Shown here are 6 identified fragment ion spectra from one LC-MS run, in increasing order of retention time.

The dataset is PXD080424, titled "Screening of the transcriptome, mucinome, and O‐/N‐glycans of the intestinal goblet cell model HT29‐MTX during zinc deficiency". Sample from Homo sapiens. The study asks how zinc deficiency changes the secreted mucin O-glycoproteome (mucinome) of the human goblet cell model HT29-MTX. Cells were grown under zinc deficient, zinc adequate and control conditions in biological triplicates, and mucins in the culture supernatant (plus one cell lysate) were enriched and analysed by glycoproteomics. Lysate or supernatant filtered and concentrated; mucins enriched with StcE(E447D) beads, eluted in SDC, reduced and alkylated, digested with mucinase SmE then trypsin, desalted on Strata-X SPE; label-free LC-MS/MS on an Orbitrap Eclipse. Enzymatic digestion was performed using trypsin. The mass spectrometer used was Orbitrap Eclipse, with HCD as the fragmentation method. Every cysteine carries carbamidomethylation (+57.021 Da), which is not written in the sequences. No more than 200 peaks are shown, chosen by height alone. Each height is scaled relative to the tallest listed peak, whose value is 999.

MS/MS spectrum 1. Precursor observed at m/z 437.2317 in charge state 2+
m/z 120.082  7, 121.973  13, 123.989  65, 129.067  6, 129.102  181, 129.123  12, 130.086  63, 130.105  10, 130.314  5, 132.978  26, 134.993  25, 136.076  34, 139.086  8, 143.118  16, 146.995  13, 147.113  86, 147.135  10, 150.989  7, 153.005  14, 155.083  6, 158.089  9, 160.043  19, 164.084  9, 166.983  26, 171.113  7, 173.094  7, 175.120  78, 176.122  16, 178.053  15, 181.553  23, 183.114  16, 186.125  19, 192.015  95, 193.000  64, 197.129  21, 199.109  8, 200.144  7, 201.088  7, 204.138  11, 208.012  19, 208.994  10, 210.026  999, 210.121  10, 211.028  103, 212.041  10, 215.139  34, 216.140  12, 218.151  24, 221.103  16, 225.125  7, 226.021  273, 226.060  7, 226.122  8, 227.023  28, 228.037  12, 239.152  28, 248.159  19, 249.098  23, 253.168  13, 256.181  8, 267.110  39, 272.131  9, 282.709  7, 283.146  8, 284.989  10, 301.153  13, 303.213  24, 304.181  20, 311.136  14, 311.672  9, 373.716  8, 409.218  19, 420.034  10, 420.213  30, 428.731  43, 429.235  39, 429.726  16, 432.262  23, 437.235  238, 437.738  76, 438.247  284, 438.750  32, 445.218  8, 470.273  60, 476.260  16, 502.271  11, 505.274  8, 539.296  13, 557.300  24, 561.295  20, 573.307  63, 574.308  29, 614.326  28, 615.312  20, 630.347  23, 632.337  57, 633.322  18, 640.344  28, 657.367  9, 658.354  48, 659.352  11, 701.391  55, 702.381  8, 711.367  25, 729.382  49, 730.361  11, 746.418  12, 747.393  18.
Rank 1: GKDPPMTK
Assignment confidence: 90%
Other possibilities: none in contention
Molecular formula: C37H64N10O12S
Source protein: Lipase member H (LIPH, Q8WWY8)
Taxon: Homo sapiens
Residues the ladder does not order: G1-K2, P5-M6
Fragment ions: 147.11 y1, 248.16 y2, 476.26 y4, 573.31 y5, 186.13 b2, 301.15 b3, 129.10 y1-H2O, 130.09 y1-NH3, 283.15 b3-H2O, 130.11 y1-H2O M+1, 574.31 y5 M+1

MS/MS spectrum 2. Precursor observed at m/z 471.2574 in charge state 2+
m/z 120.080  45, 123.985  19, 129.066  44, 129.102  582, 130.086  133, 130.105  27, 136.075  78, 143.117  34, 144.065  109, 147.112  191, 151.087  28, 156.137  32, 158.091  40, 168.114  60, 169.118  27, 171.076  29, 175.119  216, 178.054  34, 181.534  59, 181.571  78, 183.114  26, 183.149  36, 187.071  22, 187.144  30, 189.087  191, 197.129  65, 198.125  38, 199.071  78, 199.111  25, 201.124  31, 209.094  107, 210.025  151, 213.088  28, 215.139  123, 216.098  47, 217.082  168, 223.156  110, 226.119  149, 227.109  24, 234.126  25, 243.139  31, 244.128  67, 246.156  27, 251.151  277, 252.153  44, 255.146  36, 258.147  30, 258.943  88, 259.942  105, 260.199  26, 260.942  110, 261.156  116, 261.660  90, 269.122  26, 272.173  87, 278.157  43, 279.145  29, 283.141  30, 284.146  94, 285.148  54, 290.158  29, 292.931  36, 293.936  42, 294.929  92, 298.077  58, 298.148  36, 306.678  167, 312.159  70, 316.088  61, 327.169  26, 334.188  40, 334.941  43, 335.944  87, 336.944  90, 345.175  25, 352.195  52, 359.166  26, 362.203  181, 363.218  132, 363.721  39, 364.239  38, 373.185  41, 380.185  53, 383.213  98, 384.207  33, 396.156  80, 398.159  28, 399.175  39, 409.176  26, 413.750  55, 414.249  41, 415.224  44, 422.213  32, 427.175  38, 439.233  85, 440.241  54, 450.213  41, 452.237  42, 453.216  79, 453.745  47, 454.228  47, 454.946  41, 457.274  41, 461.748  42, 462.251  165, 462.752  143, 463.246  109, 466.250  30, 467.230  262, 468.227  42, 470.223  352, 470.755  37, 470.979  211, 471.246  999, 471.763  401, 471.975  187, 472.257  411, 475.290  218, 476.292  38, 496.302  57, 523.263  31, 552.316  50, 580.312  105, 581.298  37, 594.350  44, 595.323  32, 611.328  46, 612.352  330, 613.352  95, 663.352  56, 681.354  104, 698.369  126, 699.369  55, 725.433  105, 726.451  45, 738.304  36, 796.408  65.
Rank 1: DTLHLTNK
Assignment confidence: 99%
Other possibilities: none in contention
Molecular formula: C40H68N12O14
Source protein: Beta-1,3-galactosyl-O-glycosyl-glycoprotein beta-1,6-N-acetylglucosaminyltransferase 3 (GCNT3, O95395)
Taxon: Homo sapiens
Residues the ladder does not order: none
Fragment ions: 147.11 y1, 261.16 y2, 362.20 y3, 475.29 y4, 612.35 y5, 306.68 y5 2+, 725.43 y6, 363.22 y6 2+, 413.75 y7 2+, 217.08 b2, 467.23 b4, 580.31 b5, 681.35 b6, 129.10 y1-H2O, 130.09 y1-NH3, 244.13 y2-NH3, 345.18 y3-NH3, 457.27 y4-H2O, 595.32 y5-NH3, 199.07 b2-H2O, 312.16 b3-H2O, 663.35 b6-H2O, 189.09 a2, 439.23 a4, 552.32 a5, 462.25 prec-H2O 2+, 364.24 int(LHL), 130.11 y1-H2O M+1, 363.72 y6 2+ M+1, 414.25 y7 2+ M+1, 462.75 prec-H2O 2+ M+1, 476.29 y4 M+1, 613.35 y5 M+1

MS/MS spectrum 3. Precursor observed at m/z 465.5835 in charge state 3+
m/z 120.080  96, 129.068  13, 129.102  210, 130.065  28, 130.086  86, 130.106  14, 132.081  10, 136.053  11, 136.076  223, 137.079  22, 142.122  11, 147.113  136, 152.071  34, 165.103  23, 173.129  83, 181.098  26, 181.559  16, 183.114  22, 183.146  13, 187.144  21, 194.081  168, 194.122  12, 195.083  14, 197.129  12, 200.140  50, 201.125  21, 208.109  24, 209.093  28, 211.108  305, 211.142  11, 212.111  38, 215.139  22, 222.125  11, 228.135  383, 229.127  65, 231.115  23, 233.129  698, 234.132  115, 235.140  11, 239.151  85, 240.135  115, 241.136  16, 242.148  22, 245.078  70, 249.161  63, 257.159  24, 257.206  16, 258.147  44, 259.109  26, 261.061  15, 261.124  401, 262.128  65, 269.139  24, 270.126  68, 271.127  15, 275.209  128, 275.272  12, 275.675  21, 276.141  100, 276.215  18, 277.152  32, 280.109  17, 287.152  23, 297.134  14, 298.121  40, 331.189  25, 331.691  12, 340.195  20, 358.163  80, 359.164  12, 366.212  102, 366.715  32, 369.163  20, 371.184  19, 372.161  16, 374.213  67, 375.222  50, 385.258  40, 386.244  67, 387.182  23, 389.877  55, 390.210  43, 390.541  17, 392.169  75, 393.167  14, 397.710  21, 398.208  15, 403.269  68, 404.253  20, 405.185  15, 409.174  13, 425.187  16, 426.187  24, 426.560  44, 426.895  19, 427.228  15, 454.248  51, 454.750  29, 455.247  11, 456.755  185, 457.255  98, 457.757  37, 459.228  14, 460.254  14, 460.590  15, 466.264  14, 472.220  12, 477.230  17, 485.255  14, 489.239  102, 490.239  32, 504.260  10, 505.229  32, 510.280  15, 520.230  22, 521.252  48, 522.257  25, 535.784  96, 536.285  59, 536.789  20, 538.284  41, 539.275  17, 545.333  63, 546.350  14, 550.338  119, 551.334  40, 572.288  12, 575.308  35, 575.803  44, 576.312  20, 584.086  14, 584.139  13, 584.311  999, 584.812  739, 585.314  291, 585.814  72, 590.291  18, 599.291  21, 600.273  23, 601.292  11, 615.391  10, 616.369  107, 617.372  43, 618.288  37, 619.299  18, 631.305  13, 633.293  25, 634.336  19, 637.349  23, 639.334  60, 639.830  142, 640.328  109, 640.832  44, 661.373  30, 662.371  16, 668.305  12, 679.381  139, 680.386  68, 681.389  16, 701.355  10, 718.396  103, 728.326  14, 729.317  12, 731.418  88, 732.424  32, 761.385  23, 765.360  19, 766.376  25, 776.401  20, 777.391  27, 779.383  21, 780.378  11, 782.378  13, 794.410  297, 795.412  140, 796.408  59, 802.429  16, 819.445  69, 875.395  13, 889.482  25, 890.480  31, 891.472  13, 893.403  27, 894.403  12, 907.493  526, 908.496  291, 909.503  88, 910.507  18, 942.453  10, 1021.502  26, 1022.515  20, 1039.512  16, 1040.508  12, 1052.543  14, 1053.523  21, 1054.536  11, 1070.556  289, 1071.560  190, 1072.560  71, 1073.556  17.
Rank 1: VQPYLDEFQKK
Assignment confidence: 99%
Other possibilities: none in contention
Molecular formula: C65H99N15O19
Source protein: Apolipoprotein A-I (APOA1, P15497)
Taxon: Bos taurus
Residues the ladder does not order: V1-Q2
Fragment ions: 147.11 y1, 275.21 y2, 403.27 y3, 550.34 y4, 275.68 y4 2+, 679.38 y5, 340.20 y5 2+, 794.41 y6, 397.71 y6 2+, 907.49 y7, 454.25 y7 2+, 1070.56 y8, 535.78 y8 2+, 584.31 y9 2+, 389.88 y9 3+, 228.14 b2, 129.10 y1-H2O, 130.09 y1-NH3, 385.26 y3-H2O, 386.24 y3-NH3, 661.37 y5-H2O, 331.19 y5-H2O 2+, 776.40 y6-H2O, 777.39 y6-NH3, 889.48 y7-H2O, 1052.54 y8-H2O, 1053.52 y8-NH3, 575.31 y9-H2O 2+, 575.80 y9-NH3 2+, 639.33 y10-H2O 2+, 639.83 y10-NH3 2+, 211.11 b2-NH3, 200.14 a2, 233.13 int(PY-CO), 245.08 int(DE), 261.12 int(PY), 358.16 int(LDE), 374.21 int(PYL), 489.24 int(PYLD), 505.23 int(LDEF), 120.08 imm. F, 136.08 imm. Y, 130.11 y1-H2O M+1, 137.08 imm. Y M+1, 212.11 b2-NH3 M+1, 234.13 int(PY-CO) M+1, 262.13 int(PY) M+1, 331.69 y5-H2O 2+ M+1, 359.16 int(LDE) M+1, 390.21 y9 3+ M+1, 390.54 y9 3+ M+2, 398.21 y6 2+ M+1, 454.75 y7 2+ M+1, 455.25 y7 2+ M+2, 490.24 int(PYLD) M+1, 536.29 y8 2+ M+1, 536.79 y8 2+ M+2, 584.81 y9 2+ M+1, 585.31 y9 2+ M+2, 585.81 y9 2+ M+3, 640.33 y10-NH3 2+ M+1, 640.83 y10-NH3 2+ M+2, 662.37 y5-H2O M+1, 680.39 y5 M+1, 681.39 y5 M+2, 795.41 y6 M+1, 908.50 y7 M+1, 909.50 y7 M+2, 910.51 y7 M+3, 1071.56 y8 M+1, 1072.56 y8 M+2, 1073.56 y8 M+3

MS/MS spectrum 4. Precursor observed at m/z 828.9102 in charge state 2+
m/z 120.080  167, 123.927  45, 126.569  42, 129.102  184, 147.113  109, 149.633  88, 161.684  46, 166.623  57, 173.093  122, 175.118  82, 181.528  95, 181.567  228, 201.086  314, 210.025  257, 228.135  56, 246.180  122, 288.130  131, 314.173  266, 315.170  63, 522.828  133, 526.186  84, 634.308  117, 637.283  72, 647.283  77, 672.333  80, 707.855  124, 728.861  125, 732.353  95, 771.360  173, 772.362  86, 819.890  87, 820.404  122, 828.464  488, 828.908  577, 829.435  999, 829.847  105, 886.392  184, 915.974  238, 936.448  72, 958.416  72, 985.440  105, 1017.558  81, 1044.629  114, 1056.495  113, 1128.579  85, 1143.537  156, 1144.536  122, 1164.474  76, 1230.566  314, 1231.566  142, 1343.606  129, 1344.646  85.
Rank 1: EALLSSAVDHGSDEVK
Assignment confidence: 99%
Other possibilities: none in contention
Molecular formula: C69H113N19O28
Source protein: T-complex protein 1 subunit beta (CCT2, P78371)
Taxon: Homo sapiens
Residues the ladder does not order: E1-A2, G11-E14
Fragment ions: 147.11 y1, 246.18 y2, 634.31 y6, 771.36 y7, 886.39 y8, 985.44 y9, 1056.50 y10, 1143.54 y11, 1230.57 y12, 672.33 y13 2+, 728.86 y14 2+, 201.09 b2, 314.17 b3, 129.10 y1-H2O, 173.09 a2, 819.89 prec-H2O 2+, 820.40 prec-NH3 2+, 828.91 prec 2+, 772.36 y7 M+1, 1144.54 y11 M+1, 1231.57 y12 M+1

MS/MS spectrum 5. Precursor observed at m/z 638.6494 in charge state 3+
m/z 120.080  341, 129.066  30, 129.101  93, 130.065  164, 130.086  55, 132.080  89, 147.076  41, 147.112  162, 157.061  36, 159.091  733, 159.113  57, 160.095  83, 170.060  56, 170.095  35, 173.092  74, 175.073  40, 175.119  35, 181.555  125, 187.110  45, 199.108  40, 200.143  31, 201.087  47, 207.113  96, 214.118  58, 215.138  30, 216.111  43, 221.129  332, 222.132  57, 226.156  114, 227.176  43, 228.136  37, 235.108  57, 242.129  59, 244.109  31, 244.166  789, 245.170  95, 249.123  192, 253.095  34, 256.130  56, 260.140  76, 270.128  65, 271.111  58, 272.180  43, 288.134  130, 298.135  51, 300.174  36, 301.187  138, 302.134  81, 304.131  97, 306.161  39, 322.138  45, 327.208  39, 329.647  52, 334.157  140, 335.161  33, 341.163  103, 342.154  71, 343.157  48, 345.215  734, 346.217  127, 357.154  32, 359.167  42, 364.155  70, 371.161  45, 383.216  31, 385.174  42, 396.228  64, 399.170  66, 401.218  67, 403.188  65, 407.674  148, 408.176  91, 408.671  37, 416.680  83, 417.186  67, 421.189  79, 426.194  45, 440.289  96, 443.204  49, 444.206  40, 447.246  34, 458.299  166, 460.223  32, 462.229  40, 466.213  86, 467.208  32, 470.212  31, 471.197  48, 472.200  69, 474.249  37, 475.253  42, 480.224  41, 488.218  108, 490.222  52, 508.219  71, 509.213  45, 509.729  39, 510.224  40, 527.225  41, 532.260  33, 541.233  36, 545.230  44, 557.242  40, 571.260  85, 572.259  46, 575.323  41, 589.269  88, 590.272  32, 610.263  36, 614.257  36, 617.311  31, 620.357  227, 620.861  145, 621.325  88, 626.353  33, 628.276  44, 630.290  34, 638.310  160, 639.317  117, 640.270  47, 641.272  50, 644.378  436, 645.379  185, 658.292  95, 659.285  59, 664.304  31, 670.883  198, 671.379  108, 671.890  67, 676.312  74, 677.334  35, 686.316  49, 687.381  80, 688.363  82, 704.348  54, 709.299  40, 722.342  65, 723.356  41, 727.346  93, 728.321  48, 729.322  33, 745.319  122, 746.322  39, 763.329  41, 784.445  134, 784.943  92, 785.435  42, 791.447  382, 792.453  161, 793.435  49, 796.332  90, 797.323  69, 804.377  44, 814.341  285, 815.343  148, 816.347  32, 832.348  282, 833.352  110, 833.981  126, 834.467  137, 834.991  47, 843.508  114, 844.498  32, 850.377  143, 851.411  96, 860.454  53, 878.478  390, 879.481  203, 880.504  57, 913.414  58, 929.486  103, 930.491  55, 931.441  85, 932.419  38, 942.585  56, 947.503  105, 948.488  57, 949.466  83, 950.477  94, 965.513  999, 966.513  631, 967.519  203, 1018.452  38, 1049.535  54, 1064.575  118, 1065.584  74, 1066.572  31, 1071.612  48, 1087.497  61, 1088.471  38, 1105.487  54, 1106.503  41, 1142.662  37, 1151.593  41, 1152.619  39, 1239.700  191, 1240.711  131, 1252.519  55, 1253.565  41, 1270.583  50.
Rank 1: CWEKVEVSSNPHRASK
Assignment confidence: 90%
Other possibilities: none in contention
Molecular formula: C81H128N26O26S
Residues the ladder does not order: C1-E6, P11-S15
Fragment ions: 147.11 y1, 832.35 b6, 416.68 b6 2+, 931.44 b7, 466.21 b7 2+, 1018.45 b8, 509.73 b8 2+, 1105.49 b9, 610.26 b10 2+, 129.10 y1-H2O, 130.09 y1-NH3, 1064.58 y10-H2O, 814.34 b6-H2O, 407.67 b6-H2O 2+, 913.41 b7-H2O, 1087.50 b9-H2O, 1088.47 b9-NH3, 159.09 imm. W, 160.10 imm. W M+1, 408.18 b6-H2O 2+ M+1, 417.19 b6 2+ M+1, 815.34 b6-H2O M+1, 816.35 b6-H2O M+2, 833.35 b6 M+1, 1065.58 y10-H2O M+1

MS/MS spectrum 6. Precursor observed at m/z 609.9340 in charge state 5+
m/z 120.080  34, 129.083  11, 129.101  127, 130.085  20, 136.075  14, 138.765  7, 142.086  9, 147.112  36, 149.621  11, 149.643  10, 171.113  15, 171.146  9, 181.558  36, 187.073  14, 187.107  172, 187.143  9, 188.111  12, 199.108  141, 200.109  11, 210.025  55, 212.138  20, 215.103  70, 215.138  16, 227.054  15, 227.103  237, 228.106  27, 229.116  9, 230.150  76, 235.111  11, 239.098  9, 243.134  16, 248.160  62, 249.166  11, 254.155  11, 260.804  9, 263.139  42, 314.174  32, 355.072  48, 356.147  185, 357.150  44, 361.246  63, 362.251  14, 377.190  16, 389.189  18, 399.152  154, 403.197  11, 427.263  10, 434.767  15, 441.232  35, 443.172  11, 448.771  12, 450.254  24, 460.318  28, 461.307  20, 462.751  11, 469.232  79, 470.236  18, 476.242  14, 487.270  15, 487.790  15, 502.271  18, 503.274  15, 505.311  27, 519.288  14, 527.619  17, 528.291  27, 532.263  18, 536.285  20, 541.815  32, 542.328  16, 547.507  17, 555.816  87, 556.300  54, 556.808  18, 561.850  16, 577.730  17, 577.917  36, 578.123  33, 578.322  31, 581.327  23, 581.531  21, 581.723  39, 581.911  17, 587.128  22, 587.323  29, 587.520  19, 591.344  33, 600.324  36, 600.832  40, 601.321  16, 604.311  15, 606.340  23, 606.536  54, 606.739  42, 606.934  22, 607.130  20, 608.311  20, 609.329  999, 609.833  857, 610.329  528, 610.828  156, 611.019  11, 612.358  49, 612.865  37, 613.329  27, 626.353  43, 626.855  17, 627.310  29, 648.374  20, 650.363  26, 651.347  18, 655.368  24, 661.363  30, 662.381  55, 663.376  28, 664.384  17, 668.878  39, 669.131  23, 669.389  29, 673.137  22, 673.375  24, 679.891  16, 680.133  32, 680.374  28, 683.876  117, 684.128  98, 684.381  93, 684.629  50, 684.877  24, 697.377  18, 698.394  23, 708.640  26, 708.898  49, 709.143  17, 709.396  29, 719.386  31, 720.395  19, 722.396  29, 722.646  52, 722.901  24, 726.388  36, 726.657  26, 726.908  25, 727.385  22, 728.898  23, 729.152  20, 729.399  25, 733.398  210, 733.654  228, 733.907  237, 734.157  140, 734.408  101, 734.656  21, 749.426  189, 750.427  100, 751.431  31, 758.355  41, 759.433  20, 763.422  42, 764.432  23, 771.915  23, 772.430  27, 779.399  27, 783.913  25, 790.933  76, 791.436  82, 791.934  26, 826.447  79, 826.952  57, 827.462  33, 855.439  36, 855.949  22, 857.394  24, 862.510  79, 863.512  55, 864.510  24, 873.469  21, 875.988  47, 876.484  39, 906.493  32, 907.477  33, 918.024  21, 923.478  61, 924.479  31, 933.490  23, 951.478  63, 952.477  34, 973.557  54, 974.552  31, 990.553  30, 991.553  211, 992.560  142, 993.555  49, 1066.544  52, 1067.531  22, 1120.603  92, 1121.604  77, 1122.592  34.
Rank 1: DVVVGRHPLHLLEDAVTKPELRPCPTP
Assignment confidence: 99%
Other possibilities: none in contention
Molecular formula: C135H221N39O39S
Source protein: Agrin (AGRN, O00468)
Taxon: Homo sapiens
Residues the ladder does not order: D1-V2, V4-R6, E13-D14, T17-K18, P19-P27
Fragment ions: 1066.54 y9, 733.40 y13 2+, 855.44 y15 2+, 608.31 y16 3+, 729.40 y19 3+, 215.10 b2, 314.17 b3, 626.35 b6, 763.42 b7, 973.56 b9, 555.82 b10 2+, 612.36 b11 2+, 790.93 b14 2+, 527.62 b14 3+, 826.45 b15 2+, 875.99 b16 2+, 990.55 b18 2+, 199.11 y2-H2O, 951.48 y8-H2O, 476.24 y8-H2O 2+, 187.11 a2, 606.34 prec-H2O 5+, 606.54 prec-NH3 5+, 188.11 a2 M+1, 200.11 y2-H2O M+1, 606.74 prec-NH3 5+ M+1, 612.87 b11 2+ M+1, 764.43 b7 M+1, 791.44 b14 2+ M+1, 791.93 b14 2+ M+2, 826.95 b15 2+ M+1, 876.48 b16 2+ M+1, 952.48 y8-H2O M+1, 974.55 b9 M+1